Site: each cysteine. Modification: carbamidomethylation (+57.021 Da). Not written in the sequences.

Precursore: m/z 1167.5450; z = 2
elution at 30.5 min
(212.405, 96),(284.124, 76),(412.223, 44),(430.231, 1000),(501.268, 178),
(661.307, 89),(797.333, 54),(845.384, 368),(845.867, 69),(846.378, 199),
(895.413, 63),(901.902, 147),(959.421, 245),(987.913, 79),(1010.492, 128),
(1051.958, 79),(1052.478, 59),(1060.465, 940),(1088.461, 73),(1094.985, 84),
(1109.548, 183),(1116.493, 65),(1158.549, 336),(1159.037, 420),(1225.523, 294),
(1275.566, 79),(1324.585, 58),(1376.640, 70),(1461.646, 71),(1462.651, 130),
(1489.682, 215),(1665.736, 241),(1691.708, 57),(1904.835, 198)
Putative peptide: LTPGYHGFHVHENPSCAPGEK (prob. 0.99)
Modified residues: only the fixed ones
Chemical formula: C103H148N30O31S
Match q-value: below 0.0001
Precursor neutral mass: 2333.075 Da
Fragment assignments:
284.124: internal-PGE
412.223: y4-H2O+
430.231: y4+
501.268: y5+
661.307: y6+
845.384: y8+
901.902: y16++
959.421: y9+
1010.492: b9+
1051.958: y19-NH3++
1060.465: y19++
1088.461: y10+
1109.548: b10+
1158.549: p-H2O++
1159.037: p-NH3++
1225.523: y11+
1324.585: y12+
1461.646: y13+
1489.682: b13+
1665.736: y15+
1904.835: b17+

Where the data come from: The sample material stems from Brucella abortus. The sample: strain: 104-M; material: cells. The proteins were cleaved with trypsin. Acquisition instrument: Q Exactive.